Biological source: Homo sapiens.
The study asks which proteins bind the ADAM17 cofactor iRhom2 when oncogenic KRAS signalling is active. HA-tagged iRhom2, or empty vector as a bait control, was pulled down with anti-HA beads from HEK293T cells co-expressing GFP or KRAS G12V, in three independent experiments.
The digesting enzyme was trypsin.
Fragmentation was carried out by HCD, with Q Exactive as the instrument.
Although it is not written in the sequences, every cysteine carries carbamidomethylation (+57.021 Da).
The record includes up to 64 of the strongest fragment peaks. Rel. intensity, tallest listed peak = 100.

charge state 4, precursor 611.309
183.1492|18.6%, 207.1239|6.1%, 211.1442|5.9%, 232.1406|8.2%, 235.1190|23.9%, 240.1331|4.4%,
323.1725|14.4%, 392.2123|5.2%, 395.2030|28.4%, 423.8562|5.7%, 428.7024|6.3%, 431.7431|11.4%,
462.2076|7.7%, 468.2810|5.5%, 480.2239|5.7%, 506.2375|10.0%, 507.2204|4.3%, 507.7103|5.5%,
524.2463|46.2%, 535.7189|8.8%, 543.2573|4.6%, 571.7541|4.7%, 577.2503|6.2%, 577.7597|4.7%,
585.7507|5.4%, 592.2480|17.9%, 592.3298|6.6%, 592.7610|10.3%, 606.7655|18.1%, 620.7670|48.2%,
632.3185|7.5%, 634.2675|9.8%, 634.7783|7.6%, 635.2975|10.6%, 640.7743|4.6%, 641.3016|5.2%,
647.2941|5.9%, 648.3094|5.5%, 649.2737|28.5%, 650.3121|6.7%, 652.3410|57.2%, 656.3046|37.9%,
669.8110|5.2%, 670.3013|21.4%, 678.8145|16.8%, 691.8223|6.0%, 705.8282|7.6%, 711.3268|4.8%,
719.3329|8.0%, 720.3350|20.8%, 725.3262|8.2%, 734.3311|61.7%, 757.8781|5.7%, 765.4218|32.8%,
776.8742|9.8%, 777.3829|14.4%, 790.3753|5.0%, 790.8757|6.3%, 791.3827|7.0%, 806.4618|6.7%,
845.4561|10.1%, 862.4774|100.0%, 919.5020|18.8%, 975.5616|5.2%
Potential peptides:
1) GIPHSASPVSPDGVQIPLKEYGR with a calcium ion in place of two protons (+37.947 Da) (unlocalised), probability 0.40
Neutral mass: 2441.207 Da
Assignments: 183.1492: IP-CO internal, 207.1239: PH-CO internal, 211.1442: IP internal, 232.1406: y2, 235.1190: PH internal, 395.2030: y3, 431.7431: y7(2+), 468.2810: PLKE internal, 480.2239: PHSAS internal, 506.2375: y4-H2O, 507.2204: y4-NH3, 524.2463: y4, 620.7670: b13(2+), 632.3185: b7-H2O, 652.3410: y5, 670.3013: b14(2+), 725.3262: b15-H2O(2+), 734.3311: b15(2+), 765.4218: y6, 790.3753: y14-NH3(2+), 790.8757: b16(2+), 791.3827: b16(2+) 13C, 845.4561: y7-NH3, 862.4774: y7, 975.5616: y8